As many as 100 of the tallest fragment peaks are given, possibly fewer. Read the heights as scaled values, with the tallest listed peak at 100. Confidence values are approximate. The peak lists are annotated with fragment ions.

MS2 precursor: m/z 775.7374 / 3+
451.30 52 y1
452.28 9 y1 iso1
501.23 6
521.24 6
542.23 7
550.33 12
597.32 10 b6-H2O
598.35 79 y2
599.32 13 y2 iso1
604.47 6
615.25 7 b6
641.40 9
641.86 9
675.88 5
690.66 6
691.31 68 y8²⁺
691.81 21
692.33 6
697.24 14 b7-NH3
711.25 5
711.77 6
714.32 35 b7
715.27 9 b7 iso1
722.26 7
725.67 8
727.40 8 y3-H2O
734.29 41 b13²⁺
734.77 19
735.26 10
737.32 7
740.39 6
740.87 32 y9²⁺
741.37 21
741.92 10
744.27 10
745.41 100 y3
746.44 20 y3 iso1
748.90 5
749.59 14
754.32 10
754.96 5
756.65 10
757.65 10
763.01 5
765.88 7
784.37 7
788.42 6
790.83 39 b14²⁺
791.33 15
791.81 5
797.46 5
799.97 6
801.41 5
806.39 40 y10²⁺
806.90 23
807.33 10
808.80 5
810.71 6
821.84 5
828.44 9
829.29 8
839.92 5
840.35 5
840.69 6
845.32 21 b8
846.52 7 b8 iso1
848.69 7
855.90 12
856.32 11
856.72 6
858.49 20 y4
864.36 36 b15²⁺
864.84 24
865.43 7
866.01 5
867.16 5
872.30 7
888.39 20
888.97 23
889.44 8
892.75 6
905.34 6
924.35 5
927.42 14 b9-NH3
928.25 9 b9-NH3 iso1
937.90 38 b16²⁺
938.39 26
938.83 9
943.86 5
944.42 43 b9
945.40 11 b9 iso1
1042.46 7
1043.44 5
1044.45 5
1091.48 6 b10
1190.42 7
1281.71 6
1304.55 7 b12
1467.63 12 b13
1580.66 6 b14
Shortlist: {"NLDSNAVMVM[Oxidation]VNYIFFK[TMTpro]": "99%"}
Formula: C100[13C]7H166N22[15N]2O29S2
Calculated monoisotopic mass: 2324.1870 Da
Mass error: +1.5 ppm
Share of listed intensity explained: 56%
Cleavages seen: 10 of 16

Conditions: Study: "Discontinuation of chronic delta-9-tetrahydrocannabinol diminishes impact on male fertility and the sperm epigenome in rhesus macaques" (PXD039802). Sample origin: Macaca mulatta. Recorded for this sample: run type: fraction series; material: seminal fluid; mixed conditions: pre-THC, moderate THC, heavy THC and post-discontinuation samples plus pooled reference. The proteins were cleaved with trypsin. Data were collected on Orbitrap Fusion. Fragment m/z values are accurate only to about 0.5.